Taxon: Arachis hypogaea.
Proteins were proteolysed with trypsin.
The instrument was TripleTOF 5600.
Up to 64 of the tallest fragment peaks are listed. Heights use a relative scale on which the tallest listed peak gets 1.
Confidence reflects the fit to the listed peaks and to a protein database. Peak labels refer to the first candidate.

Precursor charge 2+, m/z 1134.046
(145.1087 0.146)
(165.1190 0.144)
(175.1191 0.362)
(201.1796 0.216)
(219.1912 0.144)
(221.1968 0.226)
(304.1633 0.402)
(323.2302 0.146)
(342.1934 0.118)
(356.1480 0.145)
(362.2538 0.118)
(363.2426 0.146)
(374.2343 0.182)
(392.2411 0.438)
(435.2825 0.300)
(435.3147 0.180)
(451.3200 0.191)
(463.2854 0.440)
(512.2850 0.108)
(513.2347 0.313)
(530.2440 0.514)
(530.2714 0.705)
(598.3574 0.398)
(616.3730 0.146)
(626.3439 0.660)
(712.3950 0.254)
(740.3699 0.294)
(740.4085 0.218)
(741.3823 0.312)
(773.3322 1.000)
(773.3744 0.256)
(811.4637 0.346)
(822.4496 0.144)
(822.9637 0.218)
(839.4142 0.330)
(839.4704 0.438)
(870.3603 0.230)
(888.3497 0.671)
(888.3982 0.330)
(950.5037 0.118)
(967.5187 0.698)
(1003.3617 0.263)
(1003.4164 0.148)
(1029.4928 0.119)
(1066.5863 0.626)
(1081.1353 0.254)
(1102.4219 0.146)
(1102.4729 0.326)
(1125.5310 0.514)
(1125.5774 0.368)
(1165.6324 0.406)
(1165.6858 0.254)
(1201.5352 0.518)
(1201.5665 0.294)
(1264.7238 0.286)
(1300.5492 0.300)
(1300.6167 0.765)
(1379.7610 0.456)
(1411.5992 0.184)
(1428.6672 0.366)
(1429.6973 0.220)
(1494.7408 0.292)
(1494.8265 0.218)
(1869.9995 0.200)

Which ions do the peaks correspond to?
y(1) +R 175.1191 | y(2) +E 304.1633 | y(6) 773.3322 | y(9) +VDD 1102.4729 | y(10) +V 1201.5352 | y(11) +V 1300.6167 | y(12) +Q 1428.6672 | b(1) +(+304.21)-S 392.2411 | b(2) +A 463.2854 | b(3) +Y 626.3439 | b(5) +NV 839.4704 | b(6) +Q 967.5187 | b(7) +V 1066.5863 | b(8) +V 1165.6324 | b(9) +V 1264.7238 | b(10) +D 1379.7610 | y(4)-NH3 513.2347 | y(7)-H2O 870.3603 | b(6)-NH3 950.5037 | a(2) 435.2825 | a(3) 598.3574 | a(5) 811.4637 | prec-NH3²⁺ 1125.5310 | internal EPE 356.1480

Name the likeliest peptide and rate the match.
{"(+304.21)-SAYNVQVVVDDNEPEER": "high"}

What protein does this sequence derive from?
30S ribosomal protein S21 (Ahy_A06g029754, A0A445CU76), residues 85 to 101; it is shared, with other genes numbering 1.

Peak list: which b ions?
b1, b2, b3, b5, b6, b7, b8, b9 and b10.

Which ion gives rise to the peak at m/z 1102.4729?
m/z 1102.4729: y(9), the last 9 residues (VDDNEPEER), charge 1+.

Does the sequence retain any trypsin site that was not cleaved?
No, none.